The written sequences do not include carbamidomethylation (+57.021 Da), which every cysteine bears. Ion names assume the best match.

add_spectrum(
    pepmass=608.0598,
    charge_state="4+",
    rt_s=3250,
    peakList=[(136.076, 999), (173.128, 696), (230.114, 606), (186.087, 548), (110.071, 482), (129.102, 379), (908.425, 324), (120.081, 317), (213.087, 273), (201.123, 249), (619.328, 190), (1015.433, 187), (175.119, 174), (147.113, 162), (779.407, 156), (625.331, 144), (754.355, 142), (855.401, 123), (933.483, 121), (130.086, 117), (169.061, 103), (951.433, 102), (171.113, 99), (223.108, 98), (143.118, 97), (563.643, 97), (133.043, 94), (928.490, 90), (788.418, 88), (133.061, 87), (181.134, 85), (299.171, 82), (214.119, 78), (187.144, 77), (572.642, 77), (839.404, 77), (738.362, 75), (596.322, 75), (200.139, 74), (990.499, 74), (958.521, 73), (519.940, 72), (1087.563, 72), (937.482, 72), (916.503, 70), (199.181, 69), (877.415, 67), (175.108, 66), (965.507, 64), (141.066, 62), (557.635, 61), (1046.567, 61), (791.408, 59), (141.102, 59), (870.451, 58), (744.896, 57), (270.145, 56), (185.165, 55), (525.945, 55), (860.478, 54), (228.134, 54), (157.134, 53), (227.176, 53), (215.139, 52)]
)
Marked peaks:
* 133.06 = y_1
* 230.11 = y_2
* 186.09 = b_2
* 299.17 = b_3
* 572.64 = b_15^3
* 596.32 = b_16^3
* 625.33 = b_17^3
* 213.09 = y_2-NH3
* 169.06 = b_2-NH3
* 928.49 = b_17-H2O^2
* 110.07 = imm H
* 136.08 = imm Y
Top hit: ANLPYHVIHIHPVSHASYYPN
Match confidence: probable
Formula: C114H161N31O29; Share of listed intensity explained: 37%; Bonds covered: 7 of 20; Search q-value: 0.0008; Residues whose order the peaks leave open: A1-N2, P4-H15

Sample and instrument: The digesting enzyme was trypsin. MS2 spectra: HCD, acquired on Orbitrap Exploris 480.